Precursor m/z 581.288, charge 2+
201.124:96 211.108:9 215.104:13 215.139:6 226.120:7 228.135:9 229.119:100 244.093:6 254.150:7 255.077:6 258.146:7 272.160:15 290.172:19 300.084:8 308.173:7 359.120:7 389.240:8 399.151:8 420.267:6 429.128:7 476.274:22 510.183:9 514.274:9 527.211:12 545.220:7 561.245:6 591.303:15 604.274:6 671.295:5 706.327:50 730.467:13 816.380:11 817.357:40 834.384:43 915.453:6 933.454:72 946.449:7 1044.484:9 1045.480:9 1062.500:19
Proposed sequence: VEVQDDSVE[+14.0157]K
Confidence: high
Calculated monoisotopic mass: 1160.5561 Da
From protein: Aldo-keto reductase AKR2E4-like (LOC113514035, A0ABM3N0R4)
Position in protein: 54-63
Protein's organism: Galleria mellonella
Measured neutral mass: 1160.561 Da
Stretches of unproven order: E9-K10
Peak assignments:
- 201.124: a2
- 211.108: b2-H2O
- 228.135: internal VQ
- 229.119: b2
- 244.093: internal QD
- 272.160: y2-H2O
- 290.172: y2
- 359.120: internal QDD
- 389.240: y3
- 476.274: y4
- 591.303: y5
- 706.327: y6
- 816.380: y7-H2O
- 817.357: y7-NH3
- 834.384: y7
- 915.453: y8-H2O
- 933.454: y8
- 1044.484: y9-H2O
- 1045.480: y9-NH3
- 1062.500: y9

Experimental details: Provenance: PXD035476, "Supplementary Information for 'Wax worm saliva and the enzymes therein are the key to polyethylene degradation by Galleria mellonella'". This one is from Galleria mellonella. Conditions of this sample: material: saliva; time: larva; medium: beeswax. The protein sample was treated with trypsin for digestion. These spectra were measured on Q Exactive HF.